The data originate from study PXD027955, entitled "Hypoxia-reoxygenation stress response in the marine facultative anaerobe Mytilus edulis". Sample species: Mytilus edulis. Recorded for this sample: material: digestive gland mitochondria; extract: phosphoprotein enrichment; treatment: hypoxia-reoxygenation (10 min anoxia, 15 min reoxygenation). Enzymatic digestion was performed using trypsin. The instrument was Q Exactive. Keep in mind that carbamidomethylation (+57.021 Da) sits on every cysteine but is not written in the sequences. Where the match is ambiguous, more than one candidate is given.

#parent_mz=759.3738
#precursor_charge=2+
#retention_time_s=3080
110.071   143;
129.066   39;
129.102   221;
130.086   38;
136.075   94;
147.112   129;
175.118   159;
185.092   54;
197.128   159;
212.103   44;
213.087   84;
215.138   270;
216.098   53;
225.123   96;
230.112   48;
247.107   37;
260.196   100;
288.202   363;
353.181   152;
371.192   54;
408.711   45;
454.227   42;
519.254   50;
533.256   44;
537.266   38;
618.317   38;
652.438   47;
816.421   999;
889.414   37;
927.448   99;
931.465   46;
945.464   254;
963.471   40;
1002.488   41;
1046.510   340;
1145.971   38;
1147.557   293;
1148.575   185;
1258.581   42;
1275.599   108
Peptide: EIQTTEPTSQDLR
Chance of being right: 99%
Mods: none
Molecular formula: C62H104N18O26
Calculated mass: 1516.7369 Da
Precursor mass error: -2.5 ppm
Share of listed intensity explained: 66%
Cleavages seen: 7 of 12
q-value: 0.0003
From protein: ADP-ribosylation factor GTPase-activating protein AGD12,Probable ADP-ribosylation factor GTPase-activating protein AGD13 (MEDL_34579, A0A8S3ST70)
Protein's organism: Mytilus edulis
Identified fragments: 175.118 is y(1), 212.103 is internal QT-H2O, 215.138 is a(2), 216.098 is internal SQ, 225.123 is b(2)-H2O, 230.112 is internal QT, 288.202 is y(2), 353.181 is b(3)-H2O, 371.192 is b(3), 408.711 is y(7)++, 454.227 is b(4)-H2O, 618.317 is y(5), 816.421 is y(7), 927.448 is y(8)-H2O, 945.464 is y(8), 1046.510 is y(9), 1147.557 is y(10), 1258.581 is y(11)-NH3